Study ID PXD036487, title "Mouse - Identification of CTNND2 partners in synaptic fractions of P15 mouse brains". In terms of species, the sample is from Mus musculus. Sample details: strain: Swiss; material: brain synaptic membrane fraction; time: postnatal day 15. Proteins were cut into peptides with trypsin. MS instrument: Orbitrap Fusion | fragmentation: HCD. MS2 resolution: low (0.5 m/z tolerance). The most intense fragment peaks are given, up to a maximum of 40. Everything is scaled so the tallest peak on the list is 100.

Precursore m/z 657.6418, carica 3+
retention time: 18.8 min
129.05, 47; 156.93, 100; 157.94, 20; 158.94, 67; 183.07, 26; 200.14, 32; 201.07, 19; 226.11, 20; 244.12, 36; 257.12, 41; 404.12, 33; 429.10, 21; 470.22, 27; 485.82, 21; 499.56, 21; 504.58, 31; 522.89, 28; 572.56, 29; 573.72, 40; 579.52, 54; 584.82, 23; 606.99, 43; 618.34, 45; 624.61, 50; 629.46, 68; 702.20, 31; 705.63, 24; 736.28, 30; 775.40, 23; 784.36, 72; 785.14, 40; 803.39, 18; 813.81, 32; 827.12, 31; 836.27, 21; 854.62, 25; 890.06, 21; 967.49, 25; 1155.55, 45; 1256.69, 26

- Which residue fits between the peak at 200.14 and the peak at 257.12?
  The distance between the peaks is 56.98, which fits the residue mass of glycine (G), 57.02.

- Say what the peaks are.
  y(2)+	244.12
y(4)+	470.22
y(9)+	967.49
y(11)+	1155.55
y(12)+	1256.69
y(14)++	736.28
y(15)++	784.36
y(16)+++	572.56
b(2)+	200.14
b(3)+	257.12
b(4)+	404.12
y(1)-H2O+	129.05
y(2)-H2O+	226.11
b(2)-NH3+	183.07
y(15)-H2O++ or y(7)-H2O+	775.40

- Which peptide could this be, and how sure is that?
  1) AQGM[Oxidation]PTLTSTSSEGHPEPK [confident, 99%]

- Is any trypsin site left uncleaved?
  None were missed.

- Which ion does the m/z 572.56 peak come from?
  Peak m/z 572.56 -> y(16)+++: the last 16 residues (MPTLTSTSSEGHPEPK), charge 3+.

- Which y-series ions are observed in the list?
  y2, y4, y9, y11, y12, y14, y15 and y16.